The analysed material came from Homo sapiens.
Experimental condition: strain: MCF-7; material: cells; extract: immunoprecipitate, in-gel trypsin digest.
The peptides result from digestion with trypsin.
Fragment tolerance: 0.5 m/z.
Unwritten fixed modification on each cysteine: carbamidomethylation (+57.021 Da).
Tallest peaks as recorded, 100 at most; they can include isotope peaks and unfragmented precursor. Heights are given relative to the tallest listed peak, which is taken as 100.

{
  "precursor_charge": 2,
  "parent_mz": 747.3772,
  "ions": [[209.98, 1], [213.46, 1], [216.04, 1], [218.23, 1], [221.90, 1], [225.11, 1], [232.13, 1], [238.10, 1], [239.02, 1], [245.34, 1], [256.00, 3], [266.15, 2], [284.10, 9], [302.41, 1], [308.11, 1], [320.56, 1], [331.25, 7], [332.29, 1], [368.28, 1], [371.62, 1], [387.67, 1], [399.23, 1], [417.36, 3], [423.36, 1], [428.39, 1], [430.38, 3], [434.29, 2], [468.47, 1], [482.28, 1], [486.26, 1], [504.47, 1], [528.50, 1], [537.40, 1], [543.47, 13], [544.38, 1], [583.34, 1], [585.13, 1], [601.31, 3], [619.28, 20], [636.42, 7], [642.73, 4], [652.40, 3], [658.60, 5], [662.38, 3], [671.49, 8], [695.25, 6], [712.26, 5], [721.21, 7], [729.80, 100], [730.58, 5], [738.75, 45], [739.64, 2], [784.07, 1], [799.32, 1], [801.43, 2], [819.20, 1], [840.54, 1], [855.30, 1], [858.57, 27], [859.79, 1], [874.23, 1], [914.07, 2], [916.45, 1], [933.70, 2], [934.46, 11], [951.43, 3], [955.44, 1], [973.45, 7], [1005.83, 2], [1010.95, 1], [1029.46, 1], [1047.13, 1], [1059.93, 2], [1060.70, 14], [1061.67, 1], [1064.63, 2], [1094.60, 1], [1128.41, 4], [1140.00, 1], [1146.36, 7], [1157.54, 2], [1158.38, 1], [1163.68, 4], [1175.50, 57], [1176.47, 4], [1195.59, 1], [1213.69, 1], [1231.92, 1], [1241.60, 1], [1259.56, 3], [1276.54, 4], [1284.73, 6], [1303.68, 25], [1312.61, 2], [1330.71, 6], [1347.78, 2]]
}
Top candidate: W[Trp->Kynurenin]KDSDEADLVLAK
Conf.: 90%
Chemical formula: C65H104N16O24
Monoisotopic mass: 1492.7409 Da
Intensity explained: 75%
Cleavages seen: 12 of 12
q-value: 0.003
Protein match: Chromobox protein homolog 3 (CBX3, Q13185)
Residues: 142-154
Taxon: Homo sapiens
Precursor neutral mass: 1492.740 Da
Labelled peaks: y3 331.25, y4 430.38, y5 543.47, y6 658.60, y7 729.80, y8 858.57, y9 973.45, y10 1060.70, y11 1175.50, y12 1303.68, y12²⁺ 652.40, b5 636.42, b8 951.43, b9 1064.63, b10 1163.68, b11 1276.54, b12 1347.78, b3-NH3 417.36, b5-NH3 619.28, b8-NH3 934.46, b11-NH3 1259.56, b12-NH3 1330.71, precursor-H2O²⁺ 738.75, y5 iso1 544.38, y10 iso1 1061.67, y11 iso1 1176.47